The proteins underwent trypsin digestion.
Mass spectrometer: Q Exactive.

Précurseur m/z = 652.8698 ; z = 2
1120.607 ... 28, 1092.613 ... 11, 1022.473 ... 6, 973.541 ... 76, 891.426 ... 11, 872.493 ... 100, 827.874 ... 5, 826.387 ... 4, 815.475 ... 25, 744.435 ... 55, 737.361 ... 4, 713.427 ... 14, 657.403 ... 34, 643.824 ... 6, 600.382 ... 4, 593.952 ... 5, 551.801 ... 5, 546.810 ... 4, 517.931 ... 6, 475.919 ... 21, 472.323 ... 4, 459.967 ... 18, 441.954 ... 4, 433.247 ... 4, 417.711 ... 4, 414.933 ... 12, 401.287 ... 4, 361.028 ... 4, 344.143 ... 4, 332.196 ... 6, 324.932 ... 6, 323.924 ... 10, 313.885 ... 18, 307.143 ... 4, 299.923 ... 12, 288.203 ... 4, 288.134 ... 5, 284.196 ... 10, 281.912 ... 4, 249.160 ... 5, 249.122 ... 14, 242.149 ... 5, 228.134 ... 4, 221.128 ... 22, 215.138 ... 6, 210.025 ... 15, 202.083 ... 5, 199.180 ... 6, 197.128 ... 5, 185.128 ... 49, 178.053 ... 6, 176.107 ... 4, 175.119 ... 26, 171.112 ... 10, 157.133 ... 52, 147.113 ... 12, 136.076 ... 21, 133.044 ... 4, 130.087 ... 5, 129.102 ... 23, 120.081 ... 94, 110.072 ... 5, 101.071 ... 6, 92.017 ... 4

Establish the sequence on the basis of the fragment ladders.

Converting the precursor at m/z 652.8698 (2+) to neutral mass gives 1303.725 Da.

y ladder, starting at 19.018 for water plus a proton, read from the C-terminus:
y1 175.119: +156.101 = R
y2 288.203: +113.084 = L/I
y3 401.287: +113.084 = L/I
y4 472.323: +71.036 = A
y5 600.382: +128.059 = Q
y6 657.403: +57.021 = G
y7 744.435: +87.032 = S
y8 815.475: +71.040 = A
y9 872.493: +57.018 = G
y10 973.541: +101.048 = T
y11 1120.607: +147.066 = F
Intact peptide (MH+) less the final y ion: 184.13 = perhaps A + L/I (order unknown)

Start at 1.007 (a proton) and follow the b series from the N-terminus:
b2 185.128: +184.121 = perhaps A + L/I (order unknown)
b3 332.196: +147.068 = F
b4 433.247: +101.051 = T

From these steps alone: <184.121>FTGASGQALLR. Mass does not tell L from I, so L stands for either.

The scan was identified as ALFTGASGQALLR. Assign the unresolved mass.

184.121: AL, 184.121 by calculation
Calculated mass 1303.725 Da; observed 1303.725 Da.

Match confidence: near certain, 99%
Annotated peaks: 175.119 y(1), 288.203 y(2), 401.287 y(3), 472.323 y(4), 600.382 y(5), 657.403 y(6), 744.435 y(7), 815.475 y(8), 872.493 y(9), 973.541 y(10), 1120.607 y(11), 185.128 b(2), 332.196 b(3), 433.247 b(4), 551.801 y(11)-H2O 2+, 157.133 a(2), 221.128 internal-FT-CO, 249.122 internal-FT, 101.071 immonium Q, 120.081 immonium F